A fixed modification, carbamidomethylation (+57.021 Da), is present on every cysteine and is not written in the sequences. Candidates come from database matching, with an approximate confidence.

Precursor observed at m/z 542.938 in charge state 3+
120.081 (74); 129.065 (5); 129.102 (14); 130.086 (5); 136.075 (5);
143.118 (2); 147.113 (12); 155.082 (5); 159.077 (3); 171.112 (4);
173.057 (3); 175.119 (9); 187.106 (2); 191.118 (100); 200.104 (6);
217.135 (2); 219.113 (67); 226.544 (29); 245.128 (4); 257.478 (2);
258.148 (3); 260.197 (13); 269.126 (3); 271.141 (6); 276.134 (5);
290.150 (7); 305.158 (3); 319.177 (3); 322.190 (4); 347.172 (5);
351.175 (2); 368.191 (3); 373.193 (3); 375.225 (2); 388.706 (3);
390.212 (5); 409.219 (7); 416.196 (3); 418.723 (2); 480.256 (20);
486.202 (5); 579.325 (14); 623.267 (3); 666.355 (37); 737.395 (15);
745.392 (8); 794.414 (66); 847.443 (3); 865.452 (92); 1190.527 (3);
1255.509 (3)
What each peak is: 147.113 = y1, 260.197 = y2, 375.225 = y3, 745.392 = y6, 171.112 = b2, 129.102 = y1-H2O, 130.086 = y1-NH3, 143.118 = a2, 258.148 = a3
Potential peptides:
1) LGDM[Oxidation]VNVHPCLDIK | probable
Share of listed intensity explained: 9% | Cleavages seen: 5 of 13 | Protein: AAA ATPase (FOMPIDRAFT_1023434, S8FSC3) | Measured neutral mass: 1625.792 Da
Apparently also in the isolation window: AFAGASVASFR (2+, m/z 542.28): 175.119 = y1, 219.113 = b2, 290.150 = b3, 322.190 = y2, 347.172 = b4, 409.219 = y3, 480.256 = y4, 579.325 = y5, 666.355 = y6, 737.395 = y7, 794.414 = y8, 865.452 = y9

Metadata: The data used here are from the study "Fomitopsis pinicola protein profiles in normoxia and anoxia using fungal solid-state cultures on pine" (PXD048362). Source organism: Fomitopsis pinicola. The digestion used trypsin. The spectra were recorded on Orbitrap Exploris 480.